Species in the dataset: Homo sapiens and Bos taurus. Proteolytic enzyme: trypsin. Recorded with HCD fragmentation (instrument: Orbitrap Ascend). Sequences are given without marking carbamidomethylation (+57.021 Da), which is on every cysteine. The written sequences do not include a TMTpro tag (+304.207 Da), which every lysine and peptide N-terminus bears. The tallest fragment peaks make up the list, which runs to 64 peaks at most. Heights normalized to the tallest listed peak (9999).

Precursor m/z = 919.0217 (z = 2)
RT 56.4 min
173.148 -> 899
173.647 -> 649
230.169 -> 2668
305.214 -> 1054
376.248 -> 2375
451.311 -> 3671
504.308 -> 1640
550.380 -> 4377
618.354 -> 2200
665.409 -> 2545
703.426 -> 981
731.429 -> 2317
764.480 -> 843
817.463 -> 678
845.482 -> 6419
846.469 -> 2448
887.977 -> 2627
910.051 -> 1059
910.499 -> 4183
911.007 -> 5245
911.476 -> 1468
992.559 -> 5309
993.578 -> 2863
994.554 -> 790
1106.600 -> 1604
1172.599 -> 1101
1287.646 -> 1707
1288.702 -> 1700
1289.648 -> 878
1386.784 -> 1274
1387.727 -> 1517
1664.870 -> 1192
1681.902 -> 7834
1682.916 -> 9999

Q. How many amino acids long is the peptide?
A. Length: 11 residues.

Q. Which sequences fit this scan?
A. AQNLNPMVDVK - 0.99

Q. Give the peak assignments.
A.
m/z 845.482: b5+
m/z 992.559: y6+
m/z 911.007: prec-NH3++ isotope
m/z 550.380: y2+
m/z 910.499: prec-NH3++
m/z 451.311: y1+
m/z 665.409: y3+
m/z 376.248: b1+
m/z 731.429: b4+
m/z 618.354: b3+
m/z 1287.646: b9+
m/z 504.308: b2+
m/z 1106.600: y7+
m/z 305.214: tag ion
m/z 764.480: y4+